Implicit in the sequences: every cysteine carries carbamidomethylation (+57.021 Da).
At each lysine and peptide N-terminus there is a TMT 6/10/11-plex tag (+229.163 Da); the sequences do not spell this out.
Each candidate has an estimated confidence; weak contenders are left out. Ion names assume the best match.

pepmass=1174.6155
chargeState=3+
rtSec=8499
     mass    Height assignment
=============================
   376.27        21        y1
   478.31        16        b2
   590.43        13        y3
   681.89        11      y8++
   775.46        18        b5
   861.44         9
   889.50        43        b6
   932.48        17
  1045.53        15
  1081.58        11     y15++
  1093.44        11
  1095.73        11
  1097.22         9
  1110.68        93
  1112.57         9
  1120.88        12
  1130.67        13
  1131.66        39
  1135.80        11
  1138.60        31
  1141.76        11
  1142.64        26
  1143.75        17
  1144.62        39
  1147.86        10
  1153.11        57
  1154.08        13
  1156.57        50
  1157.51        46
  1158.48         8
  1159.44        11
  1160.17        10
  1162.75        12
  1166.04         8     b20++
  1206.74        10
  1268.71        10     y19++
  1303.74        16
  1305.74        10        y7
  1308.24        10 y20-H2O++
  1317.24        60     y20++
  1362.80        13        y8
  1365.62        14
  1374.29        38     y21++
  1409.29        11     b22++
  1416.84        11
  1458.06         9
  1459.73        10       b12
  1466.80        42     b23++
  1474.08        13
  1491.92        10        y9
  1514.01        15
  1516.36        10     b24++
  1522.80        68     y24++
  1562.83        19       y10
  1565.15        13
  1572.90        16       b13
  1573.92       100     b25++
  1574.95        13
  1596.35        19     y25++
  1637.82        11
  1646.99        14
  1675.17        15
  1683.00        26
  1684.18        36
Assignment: TFPTVNPSTGEVICQVAEGNKEDVDK [0.99]
Chemical formula: C144[13C]12H252N35[15N]3O51S
Error: -2.3 ppm
Share of listed intensity explained: 42%
Cleavages seen: 17 of 25
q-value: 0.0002
Protein: Aldehyde dehydrogenase, mitochondrial (Aldh2, P47738)
Residues: 55-80
Stretches of unproven order: P3-V5, S8-E11, C14-V16, K21-E22

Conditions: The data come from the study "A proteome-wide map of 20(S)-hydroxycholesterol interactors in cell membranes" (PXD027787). Sample from Mus musculus. Experimental condition: strain: NIH3T3; material: cell lysate; extract: biotinylated 20(S)-hydroxycholesterol probe pulldown; method: TMT6plex labelling, real-time search. Digest: trypsin. The fragments were produced by CID. Fragments were measured at unit resolution, so match them within 0.5 m/z.